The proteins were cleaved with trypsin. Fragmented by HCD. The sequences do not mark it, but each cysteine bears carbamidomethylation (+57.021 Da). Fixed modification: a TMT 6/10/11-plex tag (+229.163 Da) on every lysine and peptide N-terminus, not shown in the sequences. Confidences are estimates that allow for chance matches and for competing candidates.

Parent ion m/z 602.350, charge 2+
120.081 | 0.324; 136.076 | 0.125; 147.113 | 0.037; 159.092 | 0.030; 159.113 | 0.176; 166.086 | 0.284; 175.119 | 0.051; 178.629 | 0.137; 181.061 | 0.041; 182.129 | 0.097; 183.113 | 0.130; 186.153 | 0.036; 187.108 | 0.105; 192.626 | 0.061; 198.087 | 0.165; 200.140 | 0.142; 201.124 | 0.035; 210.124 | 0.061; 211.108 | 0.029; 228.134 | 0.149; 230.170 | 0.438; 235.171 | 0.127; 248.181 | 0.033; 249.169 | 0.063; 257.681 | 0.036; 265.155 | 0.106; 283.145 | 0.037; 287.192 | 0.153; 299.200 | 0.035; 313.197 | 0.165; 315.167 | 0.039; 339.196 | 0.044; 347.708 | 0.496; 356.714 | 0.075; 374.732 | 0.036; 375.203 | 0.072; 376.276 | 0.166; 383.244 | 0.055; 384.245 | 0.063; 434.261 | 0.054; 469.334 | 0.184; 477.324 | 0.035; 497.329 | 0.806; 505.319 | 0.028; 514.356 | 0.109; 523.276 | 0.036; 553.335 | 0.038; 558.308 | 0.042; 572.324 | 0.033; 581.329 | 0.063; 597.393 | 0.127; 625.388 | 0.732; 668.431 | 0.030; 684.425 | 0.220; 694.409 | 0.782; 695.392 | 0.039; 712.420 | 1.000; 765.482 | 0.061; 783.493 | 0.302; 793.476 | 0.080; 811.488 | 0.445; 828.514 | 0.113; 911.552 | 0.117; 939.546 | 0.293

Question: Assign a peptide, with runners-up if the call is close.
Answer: GPLQSVQVF
Reliability: near certain, 99%

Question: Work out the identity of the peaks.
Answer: 166.086 y1 +F, 265.155 y2 +V, 287.192 b1 +G, 384.245 b2 +P, 497.329 b3 +L, 625.388 b4 +Q, 712.420 b5 +S, 811.488 b6 +V, 939.546 b7 +Q, 375.203 y3-H2O, 694.409 b5-H2O, 695.392 b5-NH3, 793.476 b6-H2O, 469.334 a3, 597.393 a4, 684.425 a5, 783.493 a6, 911.552 a7, 159.113 int. SV-CO, 187.108 int. SV, 200.140 int. VQ-CO, 228.134 int. VQ, 315.167 int. QSV, 120.081 Imm-F, 230.170 whole tag

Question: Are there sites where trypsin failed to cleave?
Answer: Zero.

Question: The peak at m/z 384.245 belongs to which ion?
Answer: You are looking at b2 at m/z 384.245, which corresponds to the first 2 residues (GP), charge 1+.